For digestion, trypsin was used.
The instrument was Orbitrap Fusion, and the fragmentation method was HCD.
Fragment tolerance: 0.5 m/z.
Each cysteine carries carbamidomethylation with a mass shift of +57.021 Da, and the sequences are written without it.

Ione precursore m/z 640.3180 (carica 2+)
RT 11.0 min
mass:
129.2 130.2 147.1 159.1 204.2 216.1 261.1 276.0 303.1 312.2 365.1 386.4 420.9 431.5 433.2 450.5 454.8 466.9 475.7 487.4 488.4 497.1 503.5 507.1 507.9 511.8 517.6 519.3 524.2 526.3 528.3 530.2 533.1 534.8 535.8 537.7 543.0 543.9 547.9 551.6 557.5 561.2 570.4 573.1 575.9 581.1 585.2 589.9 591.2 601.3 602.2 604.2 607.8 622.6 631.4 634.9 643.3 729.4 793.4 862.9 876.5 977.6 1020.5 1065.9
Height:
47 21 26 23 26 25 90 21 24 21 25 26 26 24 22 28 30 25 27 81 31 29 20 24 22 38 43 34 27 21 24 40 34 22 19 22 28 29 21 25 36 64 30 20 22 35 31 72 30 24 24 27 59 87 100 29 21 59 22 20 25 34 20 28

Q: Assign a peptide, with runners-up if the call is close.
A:
1. TGGSTFKNPEGGK	near certain, 99%

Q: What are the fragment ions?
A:
y1	147.1
y2	204.2
y3	261.1
y5	487.4
y6	601.3
y7	729.4
y7^2	365.1
y8	876.5
y9	977.6
y12^2	589.9
b2	159.1
b3	216.1
b4	303.1
b8	793.4
y1-H2O	129.2
y10^2 or b6-H2O	533.1
parent-H2O^2	631.4
y5+i	488.4

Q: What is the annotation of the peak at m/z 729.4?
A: m/z 729.4 is y7: the last 7 residues (KNPEGGK), charge 1+.

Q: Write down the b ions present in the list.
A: b2, b3, b4 and b8.

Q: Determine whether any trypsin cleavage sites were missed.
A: Yes: after K7 (1 in all).